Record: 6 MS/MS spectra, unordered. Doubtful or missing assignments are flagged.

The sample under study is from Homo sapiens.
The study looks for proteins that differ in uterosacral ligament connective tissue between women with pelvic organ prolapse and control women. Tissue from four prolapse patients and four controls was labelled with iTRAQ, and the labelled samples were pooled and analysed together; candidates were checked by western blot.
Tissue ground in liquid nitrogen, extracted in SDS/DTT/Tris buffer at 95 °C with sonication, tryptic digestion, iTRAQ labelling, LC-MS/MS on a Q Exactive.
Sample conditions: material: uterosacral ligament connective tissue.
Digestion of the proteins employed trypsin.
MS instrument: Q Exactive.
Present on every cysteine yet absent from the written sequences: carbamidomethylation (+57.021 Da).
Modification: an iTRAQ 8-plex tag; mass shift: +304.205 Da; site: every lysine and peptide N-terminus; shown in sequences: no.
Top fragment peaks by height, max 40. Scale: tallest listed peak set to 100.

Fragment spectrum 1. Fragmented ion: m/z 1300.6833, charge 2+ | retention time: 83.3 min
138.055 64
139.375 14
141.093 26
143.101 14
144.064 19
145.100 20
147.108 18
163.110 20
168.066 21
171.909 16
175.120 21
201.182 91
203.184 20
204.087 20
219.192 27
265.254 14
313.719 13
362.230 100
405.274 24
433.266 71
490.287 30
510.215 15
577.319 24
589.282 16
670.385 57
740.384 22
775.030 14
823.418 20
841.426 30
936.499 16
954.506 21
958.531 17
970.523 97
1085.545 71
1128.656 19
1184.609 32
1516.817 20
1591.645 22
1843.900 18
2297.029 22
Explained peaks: 175.120 = y1, 362.230 = b1, 405.274 = a2, 433.266 = b2, 490.287 = b3, 577.319 = b4, 670.385 = y6, 740.384 = b5, 823.418 = b6-H2O, 841.426 = b6, 936.499 = b7-H2O, 954.506 = b7, 970.523 = y9, 1085.545 = b8, 1184.609 = b9
Peptide call: GAGSYTIMVLFADQATPTSPIR, secure, 99%
Modifications: only the fixed ones
Calculated monoisotopic mass: 2599.3623 Da
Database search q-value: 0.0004
Organism: Homo sapiens
Measured neutral mass: 2599.352 Da
Residues the ladder does not order: L10-D13, Q14-T16, P17-I21

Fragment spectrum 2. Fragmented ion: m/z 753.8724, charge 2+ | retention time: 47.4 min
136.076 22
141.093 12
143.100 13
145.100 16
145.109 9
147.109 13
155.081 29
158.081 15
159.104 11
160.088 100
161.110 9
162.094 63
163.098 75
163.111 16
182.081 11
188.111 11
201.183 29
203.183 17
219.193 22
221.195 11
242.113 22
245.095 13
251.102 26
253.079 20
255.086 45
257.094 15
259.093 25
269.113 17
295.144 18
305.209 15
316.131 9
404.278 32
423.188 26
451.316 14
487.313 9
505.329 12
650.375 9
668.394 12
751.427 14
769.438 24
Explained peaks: 136.076 = Y immonium, 182.081 = y1, 242.113 = internal PGS, 251.102 = y2-H2O, 269.113 = y2, 316.131 = internal PM(+15.99)A, 404.278 = b1, 423.188 = y4, 487.313 = b2-H2O, 505.329 = b2, 650.375 = b3-H2O, 668.394 = b3, 751.427 = b4-H2O, 769.438 = b4
Peptide call: VTYTPM(+15.99)APGSY, favoured, 65%; alternatively VTYTP(+15.99)MAPGSY, outside chance, 20%; alternatively VTYTPMAP(+15.99)GSY, outside chance, 10%
The site of the modification is ambiguous.
Organism: Homo sapiens
Measured neutral mass: 1505.730 Da

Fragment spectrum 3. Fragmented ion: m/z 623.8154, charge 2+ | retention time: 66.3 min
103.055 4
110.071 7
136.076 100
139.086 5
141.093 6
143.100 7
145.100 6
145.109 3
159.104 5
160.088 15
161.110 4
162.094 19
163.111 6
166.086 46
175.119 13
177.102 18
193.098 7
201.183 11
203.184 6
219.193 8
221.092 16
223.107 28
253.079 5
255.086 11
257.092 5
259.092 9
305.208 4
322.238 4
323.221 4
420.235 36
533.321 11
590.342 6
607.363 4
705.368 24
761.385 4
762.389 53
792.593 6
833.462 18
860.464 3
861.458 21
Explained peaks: 136.076 = Y immonium, 166.086 = y1, 193.098 = internal YG-CO, 221.092 = internal YG, 223.107 = y2, 420.235 = b1, 533.321 = b2, 590.342 = b3, 705.368 = b4, 762.389 = b5, 833.462 = a6, 861.458 = b6
Peptide call: DLGDGVYGF, secure, 99%
Modifications: only the fixed ones
Calculated monoisotopic mass: 1245.6184 Da
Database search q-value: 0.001
Organism: Homo sapiens
Measured neutral mass: 1245.616 Da
Residues the ladder does not order: none

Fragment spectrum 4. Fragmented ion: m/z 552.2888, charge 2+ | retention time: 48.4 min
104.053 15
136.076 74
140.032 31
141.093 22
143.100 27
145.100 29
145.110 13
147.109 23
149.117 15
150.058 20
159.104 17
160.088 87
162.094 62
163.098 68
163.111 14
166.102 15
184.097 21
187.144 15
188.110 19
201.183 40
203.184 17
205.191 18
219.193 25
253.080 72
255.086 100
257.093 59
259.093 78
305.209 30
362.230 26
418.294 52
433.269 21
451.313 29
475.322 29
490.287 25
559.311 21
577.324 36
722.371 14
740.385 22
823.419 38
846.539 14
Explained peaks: 104.053 = M immonium, 136.076 = Y immonium, 150.058 = y1, 305.209 = tag ion, 362.230 = b1, 433.269 = b2, 490.287 = b3, 559.311 = b4-H2O, 577.324 = b4, 722.371 = b5-H2O, 740.385 = b5, 823.419 = b6-H2O
Peptide call: GAGSYTIM, secure, 99%
Modifications: only the fixed ones
Calculated monoisotopic mass: 1102.5636 Da
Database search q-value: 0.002
Organism: Homo sapiens
Measured neutral mass: 1102.563 Da
Residues the ladder does not order: T6-I7

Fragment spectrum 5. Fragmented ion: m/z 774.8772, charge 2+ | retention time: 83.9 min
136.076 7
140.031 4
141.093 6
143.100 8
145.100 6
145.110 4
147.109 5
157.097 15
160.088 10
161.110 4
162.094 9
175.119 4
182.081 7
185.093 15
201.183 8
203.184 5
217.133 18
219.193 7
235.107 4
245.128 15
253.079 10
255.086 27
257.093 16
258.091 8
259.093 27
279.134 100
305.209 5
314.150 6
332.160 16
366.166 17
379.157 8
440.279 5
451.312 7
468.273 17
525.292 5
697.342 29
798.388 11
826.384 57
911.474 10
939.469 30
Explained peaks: 136.076 = Y immonium, 157.097 = internal SP-CO, 182.081 = y1, 185.093 = internal SP, 217.133 = internal PF-CO, 235.107 = internal FS, 245.128 = internal PF, 279.134 = y2, 305.209 = tag ion, 314.150 = internal PFS-H2O, 332.160 = internal PFS, 366.166 = y3, 440.279 = a1, 468.273 = b1, 525.292 = b2, 697.342 = b4, 798.388 = a5, 826.384 = b5, 911.474 = a6, 939.469 = b6
Peptide call: YGGDEIPFSPY, secure, 99%
Modifications: only the fixed ones
Calculated monoisotopic mass: 1547.7451 Da
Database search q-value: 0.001
Organism: Homo sapiens
Measured neutral mass: 1547.740 Da
Residues the ladder does not order: G3-D4, P7-F8

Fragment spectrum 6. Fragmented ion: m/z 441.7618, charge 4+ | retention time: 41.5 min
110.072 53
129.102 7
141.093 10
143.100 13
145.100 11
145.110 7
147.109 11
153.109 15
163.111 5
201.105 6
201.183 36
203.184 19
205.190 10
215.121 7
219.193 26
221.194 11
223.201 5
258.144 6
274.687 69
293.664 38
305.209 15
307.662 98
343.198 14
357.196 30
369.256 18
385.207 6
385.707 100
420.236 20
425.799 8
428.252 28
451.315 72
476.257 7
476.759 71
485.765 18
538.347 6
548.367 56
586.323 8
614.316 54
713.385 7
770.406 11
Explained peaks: 110.072 = H immonium, 258.144 = internal GIS, 274.687 = y2²⁺, 305.209 = tag ion, 307.662 = b3²⁺, 357.196 = b4²⁺, 385.707 = b5²⁺, 420.236 = b1, 451.315 = y1, 476.759 = b7-H2O²⁺, 485.765 = b7²⁺, 548.367 = y2, 586.323 = a3, 614.316 = b3, 713.385 = b4, 770.406 = b5
Peptide call: N(+0.98)GHVGISFVPK, secure, 99%
Modifications: deamidation on N1
Calculated monoisotopic mass: 1763.0191 Da
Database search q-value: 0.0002
Organism: Homo sapiens
Measured neutral mass: 1763.018 Da
Residues the ladder does not order: G2-H3, I6-S7, F8-V9